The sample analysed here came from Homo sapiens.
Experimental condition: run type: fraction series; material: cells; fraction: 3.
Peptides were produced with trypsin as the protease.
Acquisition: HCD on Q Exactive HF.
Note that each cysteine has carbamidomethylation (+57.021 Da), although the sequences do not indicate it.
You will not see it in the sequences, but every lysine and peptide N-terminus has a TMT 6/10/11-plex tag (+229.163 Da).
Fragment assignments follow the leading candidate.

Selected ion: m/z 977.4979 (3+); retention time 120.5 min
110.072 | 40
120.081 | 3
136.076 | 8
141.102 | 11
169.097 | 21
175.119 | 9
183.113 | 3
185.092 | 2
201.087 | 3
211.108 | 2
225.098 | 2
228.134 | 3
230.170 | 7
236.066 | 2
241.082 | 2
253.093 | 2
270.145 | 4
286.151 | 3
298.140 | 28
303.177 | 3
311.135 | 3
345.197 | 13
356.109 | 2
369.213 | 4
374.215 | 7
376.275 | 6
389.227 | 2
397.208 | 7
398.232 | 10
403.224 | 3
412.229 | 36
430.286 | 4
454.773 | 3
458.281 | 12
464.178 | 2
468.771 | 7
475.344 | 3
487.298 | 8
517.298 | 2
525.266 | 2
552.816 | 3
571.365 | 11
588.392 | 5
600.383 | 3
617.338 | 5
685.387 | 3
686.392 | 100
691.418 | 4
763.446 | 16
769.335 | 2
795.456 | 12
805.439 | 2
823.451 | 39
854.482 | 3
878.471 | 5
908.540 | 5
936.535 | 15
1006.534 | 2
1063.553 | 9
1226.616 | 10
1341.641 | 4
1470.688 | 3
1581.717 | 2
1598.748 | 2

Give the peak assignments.
H immonium = 110.072 | Y immonium = 136.076 | internal PA-CO = 141.102 | internal PA = 169.097 | y1 = 175.119 | internal AE = 201.087 | internal DH-CO = 225.098 | internal VQ = 228.134 | cleaved tag = 230.170 | internal DH = 253.093 | y2-NH3 = 286.151 | internal PAE = 298.140 | y2 = 303.177 | b1 = 345.197 | y3 = 374.215 | internal PAEV = 397.208 | b5-H2O++ = 403.224 | b5++ = 412.229 | a2 = 430.286 | b2 = 458.281 | internal DYGQ = 464.178 | b6++ = 468.771 | y4 = 487.298 | b7++ = 517.298 | internal PAEVQ = 525.266 | b8++ = 552.816 | b3 = 571.365 | y5 = 600.383 | b9++ = 617.338 | b4 = 686.392 | y6 = 763.446 | a5 = 795.456 | b5-H2O = 805.439 | b5 = 823.451 | y7 = 878.471 | a6 = 908.540 | b6 = 936.535 | y8 = 1006.534 | y9 = 1063.553 | y10 = 1226.616 | y11 = 1341.641 | y12 = 1470.688 | y13-NH3 = 1581.717 | y13 = 1598.748

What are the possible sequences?
DILDHLPAEVQEDYGQDYILAQR
Confidence: 0.99